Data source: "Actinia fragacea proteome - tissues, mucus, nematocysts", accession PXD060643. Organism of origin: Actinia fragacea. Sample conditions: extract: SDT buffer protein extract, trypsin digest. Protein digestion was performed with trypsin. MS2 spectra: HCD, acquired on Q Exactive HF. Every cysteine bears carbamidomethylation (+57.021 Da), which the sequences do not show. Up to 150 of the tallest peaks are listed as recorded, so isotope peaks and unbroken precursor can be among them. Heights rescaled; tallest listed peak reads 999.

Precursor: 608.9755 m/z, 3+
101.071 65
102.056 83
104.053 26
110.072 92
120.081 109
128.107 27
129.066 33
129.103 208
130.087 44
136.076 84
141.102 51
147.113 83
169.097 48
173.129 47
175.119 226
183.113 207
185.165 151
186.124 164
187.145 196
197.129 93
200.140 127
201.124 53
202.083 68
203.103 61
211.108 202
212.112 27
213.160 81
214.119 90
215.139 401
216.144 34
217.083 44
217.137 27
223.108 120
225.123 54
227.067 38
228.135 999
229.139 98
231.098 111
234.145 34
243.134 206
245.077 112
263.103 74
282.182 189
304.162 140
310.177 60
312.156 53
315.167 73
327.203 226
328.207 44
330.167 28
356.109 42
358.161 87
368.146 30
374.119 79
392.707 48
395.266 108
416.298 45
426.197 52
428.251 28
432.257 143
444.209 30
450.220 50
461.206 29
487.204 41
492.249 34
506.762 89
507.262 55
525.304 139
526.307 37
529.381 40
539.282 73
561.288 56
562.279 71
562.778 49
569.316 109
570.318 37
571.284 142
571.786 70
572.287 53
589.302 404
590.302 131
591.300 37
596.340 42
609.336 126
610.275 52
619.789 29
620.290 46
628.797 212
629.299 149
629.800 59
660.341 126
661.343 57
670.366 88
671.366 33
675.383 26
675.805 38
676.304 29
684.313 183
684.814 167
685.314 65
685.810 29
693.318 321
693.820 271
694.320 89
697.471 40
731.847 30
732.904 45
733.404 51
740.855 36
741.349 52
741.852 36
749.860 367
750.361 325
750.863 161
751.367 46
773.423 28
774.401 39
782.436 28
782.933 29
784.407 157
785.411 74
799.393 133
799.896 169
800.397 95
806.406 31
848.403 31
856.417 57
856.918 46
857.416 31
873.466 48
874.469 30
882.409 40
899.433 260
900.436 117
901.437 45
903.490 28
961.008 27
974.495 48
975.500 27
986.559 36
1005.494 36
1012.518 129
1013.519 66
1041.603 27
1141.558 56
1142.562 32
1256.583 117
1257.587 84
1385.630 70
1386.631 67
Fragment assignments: 102.056 -> immonium E; 110.072 -> immonium H; 175.119 -> y1; 185.165 -> internal-VL-CO; 186.124 -> internal-NV-CO; 200.140 -> a2; 211.108 -> b2-NH3; 212.112 -> b2-NH3 13C; 213.160 -> internal-VL; 214.119 -> internal-NV; 215.139 -> internal-LE-CO; 216.144 -> internal-LE-CO 13C; 217.083 -> internal-ED-CO; 225.123 -> internal-LE-H2O; 227.067 -> internal-ED-H2O; 228.135 -> b2; 229.139 -> b2 13C; 243.134 -> internal-LE; 245.077 -> internal-ED; 304.162 -> y2; 310.177 -> b3-NH3; 327.203 -> b3; 328.207 -> b3 13C; 356.109 -> internal-EDE-H2O; 358.161 -> internal-LED; 374.119 -> internal-EDE; 392.707 -> y6^2; 432.257 -> y3; 444.209 -> internal-LDNT; 450.220 -> y7^2; 487.204 -> internal-LEDE; 506.762 -> y8^2; 507.262 -> y8^2 13C; 562.279 -> y9-H2O^2; 562.778 -> y9-H2O^2 13C; 569.316 -> y4; 570.318 -> y4 13C; 571.284 -> y9^2; 571.786 -> y9^2 13C; 572.287 -> y9^2 13C2; 619.789 -> y10-H2O^2; 620.290 -> y10-NH3^2; 628.797 -> y10^2; 629.299 -> y10^2 13C; 629.800 -> y10^2 13C2; 670.366 -> y5; 671.366 -> y5 13C; 684.313 -> y11-H2O^2; 684.814 -> y11-H2O^2 13C; 685.314 -> y11-H2O^2 13C2; 685.810 -> y11-H2O^2 13C3; 693.318 -> y11^2; 693.820 -> y11^2 13C; 694.320 -> y11^2 13C2; 740.855 -> y12-H2O^2; 741.349 -> y12-NH3^2; 741.852 -> y12-NH3^2 13C; 749.860 -> y12^2; 750.361 -> y12^2 13C; 750.863 -> y12^2 13C2; 751.367 -> y12^2 13C3; 784.407 -> y6; 785.411 -> y6 13C; 799.393 -> y13^2; 799.896 -> y13^2 13C; 800.397 -> y13^2 13C2; 856.417 -> y14^2; 856.918 -> y14^2 13C; 857.416 -> y14^2 13C2; 882.409 -> y7-NH3; 899.433 -> y7; 900.436 -> y7 13C; 901.437 -> y7 13C2; 1012.518 -> y8; 1013.519 -> y8 13C; 1141.558 -> y9; 1142.562 -> y9 13C; 1385.630 -> y11; 1386.631 -> y11 13C
Peptide: LNVLEDELDNTHKER (high)
Modified residues: none; Chemical formula: C76H125N23O29; Monoisotopic mass: 1823.9014 Da; Error: +1.8 ppm; Share of listed intensity explained: 66%; Residues whose order the peaks leave open: none
Probable co-eluting peptide: VTALKDELVASQHEQSPAIIKR [z=4] - 201.124 -> b2; 416.298 -> y3; 529.381 -> y4; 697.471 -> y6; 1041.603 -> y9